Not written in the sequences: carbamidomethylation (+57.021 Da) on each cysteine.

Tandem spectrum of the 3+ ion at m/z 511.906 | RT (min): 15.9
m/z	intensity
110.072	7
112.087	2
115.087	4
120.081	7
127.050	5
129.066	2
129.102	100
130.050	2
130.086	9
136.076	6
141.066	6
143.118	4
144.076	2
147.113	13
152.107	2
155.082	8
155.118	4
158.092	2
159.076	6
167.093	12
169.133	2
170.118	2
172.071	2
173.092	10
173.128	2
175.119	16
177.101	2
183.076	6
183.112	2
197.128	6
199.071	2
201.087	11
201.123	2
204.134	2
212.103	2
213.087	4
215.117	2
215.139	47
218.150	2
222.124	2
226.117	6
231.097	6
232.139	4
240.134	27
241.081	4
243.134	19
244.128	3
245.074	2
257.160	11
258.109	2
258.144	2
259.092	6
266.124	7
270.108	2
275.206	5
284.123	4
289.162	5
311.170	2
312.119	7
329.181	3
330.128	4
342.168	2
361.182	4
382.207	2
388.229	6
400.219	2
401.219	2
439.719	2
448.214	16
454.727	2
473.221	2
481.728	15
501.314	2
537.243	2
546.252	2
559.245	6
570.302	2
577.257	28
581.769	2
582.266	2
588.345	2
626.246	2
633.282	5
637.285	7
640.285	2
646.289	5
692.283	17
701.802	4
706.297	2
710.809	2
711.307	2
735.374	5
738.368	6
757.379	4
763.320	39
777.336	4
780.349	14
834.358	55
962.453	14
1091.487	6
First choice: LEEAEKAADESERG
Probability correct: 99%
Modifications: none
Elemental formula: C61H100N18O28
Calculated mass: 1532.6954 Da
Share of listed intensity explained: 43%
Bonds covered: 12 of 13
Residues the ladder does not order: R13-G14
Assigned peaks: 232.14 [y_2], 361.18 [y_3], 448.21 [y_4], 577.26 [y_5], 692.28 [y_6], 763.32 [y_7], 834.36 [y_8], 962.45 [y_9], 481.73 [y_9++], 1091.49 [y_10], 546.25 [y_10++], 581.77 [y_11++], 646.29 [y_12++], 710.81 [y_13++], 243.13 [b_2], 215.12 [y_2-NH3], 559.25 [y_5-H2O], 473.22 [y_9-NH3++], 537.24 [y_10-H2O++], 637.29 [y_12-H2O++], 701.80 [y_13-H2O++], 342.17 [b_6-NH3++], 215.14 [a_2], 258.11 [int AAD], 311.17 [int AEK-H2O], 312.12 [int EEA-H2O], 329.18 [int AEK], 330.13 [int EEA], 400.22 [int AEKA], 112.09 [immonium R-NH3], 582.27 [y_11++ iso1], 711.31 [y_13++ iso1]

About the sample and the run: Derived from Homo sapiens. Experimental condition: material: lymph node metastasis tissue; clinical group: metastatic melanoma; extract: tryptic peptides, SCX fractionated; method: nano-LC C18, Q Exactive top10 DDA; fraction: SCX fraction 100 mM KCl. Which fragmentation method? HCD.